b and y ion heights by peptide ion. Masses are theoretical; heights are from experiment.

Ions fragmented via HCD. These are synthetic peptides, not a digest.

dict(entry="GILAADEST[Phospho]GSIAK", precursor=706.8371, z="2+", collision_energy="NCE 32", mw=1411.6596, Mz=[1242.561,1129.477,1058.440,987.403,872.376,743.333,621.784,475.287,418.266,355.234,331.234,284.197,218.150,171.113,147.113], rel=[23,66,86,61,17,18,13,51,8,26,14,100,12,65,36], label=["y12","y11","y10","y9","y8","y7","y12²⁺","y5","y4","b4","y3","b3","y2","b2","y1"])

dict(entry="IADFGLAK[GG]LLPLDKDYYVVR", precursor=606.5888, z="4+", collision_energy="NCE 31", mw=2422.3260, Mz=[1380.752,1267.668,1170.615,1156.672,1062.596,1057.531,1043.588,989.062,960.551,944.514,942.504,930.504,904.009,868.491,814.409,770.755,747.422,747.076,708.733,699.382,690.880,688.366,659.710,640.703,634.338,617.329,603.009,585.811,579.330,537.315,536.319,529.269,504.245,471.756,465.756,447.224,423.228,373.256,300.155,274.187,185.128,175.119], rel=[1,4,2,1,2,7,7,10,5,1,4,5,19,10,9,14,23,8,9,6,18,3,4,3,100,4,4,5,3,2,5,4,8,3,1,1,9,2,7,1,12,3], label=["y11","y10","y9","b10","y17²⁺","y8","b9","y16²⁺","y15²⁺","b16²⁺","y7","b8","y14²⁺","y13²⁺","y6","y19³⁺","y12²⁺","y18³⁺","y17³⁺","y5","y11²⁺","b7","y16³⁺","y15³⁺","y10²⁺","b6","y14³⁺","y9²⁺","y13³⁺","b14³⁺","y4","y8²⁺","b5","y7²⁺","b8²⁺","b4","y10³⁺","y3","b3","y2","b2","y1"])

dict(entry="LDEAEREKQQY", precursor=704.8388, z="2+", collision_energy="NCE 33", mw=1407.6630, Mz=[1295.586,1227.596,1180.559,1099.538,1051.517,980.480,971.479,851.437,843.384,714.342,695.336,648.297,614.302,590.783,566.293,558.241,550.273,526.262,490.743,486.243,438.198,429.198,426.222,358.161,310.140,229.118,182.081], rel=[20,2,22,66,28,21,100,20,32,21,5,40,75,65,11,9,62,18,2,10,11,13,3,38,40,98,35], label=["y10","b10","y9","b9","y8","y7","b8","y6","b7","b6","y5","y10²⁺","b10²⁺","y9²⁺","y4","b5","b9²⁺","y8²⁺","y7²⁺","b8²⁺","y3","b4","y6²⁺","b3","y2","b2","y1"])

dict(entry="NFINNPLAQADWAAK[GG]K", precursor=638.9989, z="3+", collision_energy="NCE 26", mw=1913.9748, Mz=[1312.701,1102.564,1031.527,903.468,900.973,884.462,832.431,827.439,813.425,770.897,717.404,713.875,700.341,656.854,603.289,531.325,516.267,460.288,452.238,389.251,375.203,262.119,147.113], rel=[16,42,38,52,11,11,51,100,16,45,60,19,12,68,31,32,8,26,8,18,37,51,31], label=["y11","y9","y8","y7","y15²⁺","b8","y6","y14²⁺","b7","y13²⁺","y5","y12²⁺","b6","y11²⁺","b5","y4","y8²⁺","y3","y7²⁺","y2","b3","b2","y1"])

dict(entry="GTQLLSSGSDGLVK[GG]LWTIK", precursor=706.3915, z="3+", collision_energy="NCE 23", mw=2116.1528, Mz=[1001.614,980.049,916.020,859.478,802.936,759.420,729.383,715.904,687.367,660.408,600.335,557.853,547.324,513.303,501.311,451.777,400.219,361.245,287.135,260.197,159.076,147.113], rel=[4,7,41,76,100,26,3,16,12,4,9,2,5,19,3,3,23,4,17,2,3,5], label=["y7","y17²⁺","y16²⁺","y15²⁺","y14²⁺","y13²⁺","b14²⁺","y12²⁺","b7","y5","b6","y8²⁺","y4","b5","y7²⁺","y6²⁺","b4","y3","b3","y2","b2","y1"])